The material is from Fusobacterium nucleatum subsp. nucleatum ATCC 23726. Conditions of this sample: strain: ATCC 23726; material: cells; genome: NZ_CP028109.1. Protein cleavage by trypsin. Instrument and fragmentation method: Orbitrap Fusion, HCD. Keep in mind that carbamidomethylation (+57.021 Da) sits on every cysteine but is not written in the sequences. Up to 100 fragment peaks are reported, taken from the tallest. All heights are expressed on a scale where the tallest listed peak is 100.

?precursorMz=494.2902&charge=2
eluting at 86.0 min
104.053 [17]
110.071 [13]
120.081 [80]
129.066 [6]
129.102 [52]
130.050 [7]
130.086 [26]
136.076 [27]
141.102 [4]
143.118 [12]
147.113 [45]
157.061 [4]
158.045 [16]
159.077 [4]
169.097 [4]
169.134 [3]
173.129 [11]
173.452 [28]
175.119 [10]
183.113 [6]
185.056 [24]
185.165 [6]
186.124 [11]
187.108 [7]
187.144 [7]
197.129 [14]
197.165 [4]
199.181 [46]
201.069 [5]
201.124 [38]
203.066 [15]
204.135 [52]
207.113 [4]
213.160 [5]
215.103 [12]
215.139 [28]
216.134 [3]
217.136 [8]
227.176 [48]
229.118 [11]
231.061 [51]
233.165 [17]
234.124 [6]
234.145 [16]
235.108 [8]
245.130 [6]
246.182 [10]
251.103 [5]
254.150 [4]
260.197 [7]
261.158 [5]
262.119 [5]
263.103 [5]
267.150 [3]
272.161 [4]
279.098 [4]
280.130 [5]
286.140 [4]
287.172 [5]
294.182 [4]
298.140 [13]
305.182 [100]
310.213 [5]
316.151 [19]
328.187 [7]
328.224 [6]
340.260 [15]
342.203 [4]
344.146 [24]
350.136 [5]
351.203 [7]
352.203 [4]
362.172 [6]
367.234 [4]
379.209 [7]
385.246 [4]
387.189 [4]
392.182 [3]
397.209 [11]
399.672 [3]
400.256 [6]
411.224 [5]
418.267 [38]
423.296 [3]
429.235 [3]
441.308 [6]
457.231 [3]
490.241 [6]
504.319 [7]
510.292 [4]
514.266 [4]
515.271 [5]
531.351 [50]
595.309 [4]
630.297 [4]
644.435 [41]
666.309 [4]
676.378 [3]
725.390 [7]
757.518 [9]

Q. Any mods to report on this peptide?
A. Yes, it is modified: deamidation on N1.

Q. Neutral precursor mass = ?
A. Neutral mass = 2 × (m/z − 1.00728) = 986.566 Da.

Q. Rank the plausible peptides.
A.
#1 N(+0.98)DIILITGK (firm)

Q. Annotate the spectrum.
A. y3+ 305.18 | y2+ 204.14 | y1-H2O+ 129.10 | b2+ 231.06 | y5+ 531.35 | y1+ 147.11 | y6+ 644.44 | y4-NH3++ 201.12 | y4+ 418.27 | y1-NH3+ 130.09 | b3+ 344.15 | a3+ 316.15 | a2+ 203.07 | internal-IIL 340.26 | y2-H2O+ 186.12 | y7+ 757.52 | y2-NH3+ 187.11 | y4-H2O+ 400.26 | internal-LIT 328.22 | internal-ILIT 441.31 | internal-LIT-H2O 310.21 | y3-H2O+ 287.17 | internal-DII 342.20 | internal-ITG-H2O 254.15 | internal-ITG 272.16 | internal-LITG 385.25 | a4+ 429.24 | b4+ 457.23

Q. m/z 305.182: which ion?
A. m/z 305.182 corresponds to y3+, i.e. the last 3 residues (TGK), charge 1+.

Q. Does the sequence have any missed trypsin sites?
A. Zero missed sites.